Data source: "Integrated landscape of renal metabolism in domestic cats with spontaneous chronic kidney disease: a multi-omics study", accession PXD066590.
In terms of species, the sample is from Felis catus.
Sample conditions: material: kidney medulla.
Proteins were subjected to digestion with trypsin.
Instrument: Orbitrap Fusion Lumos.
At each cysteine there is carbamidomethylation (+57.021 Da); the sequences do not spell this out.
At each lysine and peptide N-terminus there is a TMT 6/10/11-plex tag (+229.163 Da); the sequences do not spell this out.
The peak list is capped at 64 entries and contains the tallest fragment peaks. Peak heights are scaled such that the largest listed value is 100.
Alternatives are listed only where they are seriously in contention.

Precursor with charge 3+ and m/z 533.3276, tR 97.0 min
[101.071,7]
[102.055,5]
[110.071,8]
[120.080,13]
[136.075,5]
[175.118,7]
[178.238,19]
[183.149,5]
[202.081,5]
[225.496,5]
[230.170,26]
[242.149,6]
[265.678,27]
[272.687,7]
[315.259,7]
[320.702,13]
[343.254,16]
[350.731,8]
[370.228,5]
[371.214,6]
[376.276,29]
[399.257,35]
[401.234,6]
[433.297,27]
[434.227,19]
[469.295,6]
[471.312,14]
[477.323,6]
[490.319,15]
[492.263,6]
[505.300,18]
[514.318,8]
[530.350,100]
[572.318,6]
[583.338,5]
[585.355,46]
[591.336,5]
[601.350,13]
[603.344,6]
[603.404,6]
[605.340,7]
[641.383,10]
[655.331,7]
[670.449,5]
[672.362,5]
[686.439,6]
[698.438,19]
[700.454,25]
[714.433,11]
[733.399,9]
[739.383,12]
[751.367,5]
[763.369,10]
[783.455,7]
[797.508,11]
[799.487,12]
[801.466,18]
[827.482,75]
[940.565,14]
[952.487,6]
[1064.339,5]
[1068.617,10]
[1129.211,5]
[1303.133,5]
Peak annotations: 230.170: cleaved tag; 350.731: y4(2+); 376.276: y1; 399.257: y5(2+); 401.234: b2; 490.319: y2; 514.318: b3; 583.338: b4-H2O; 601.350: b4; 603.404: y3; 686.439: a5; 700.454: y4; 714.433: b5; 783.455: b6-H2O; 797.508: y5; 799.487: p(2+); 801.466: b6
Rank 1: GNLSLSPPLNK - 99%
PTMs: only the fixed ones
Formula: C66[13C]8H126N16[15N]2O20
Theoretical neutral mass: 1596.9605 Da
Matched intensity: 28%
Cleavages seen: 9 of 10
Protein match: Intraflagellar transport 22 (IFT22, A0ABI7W8H8)
Protein's organism: Felis catus
Order taken from the database: G1-N2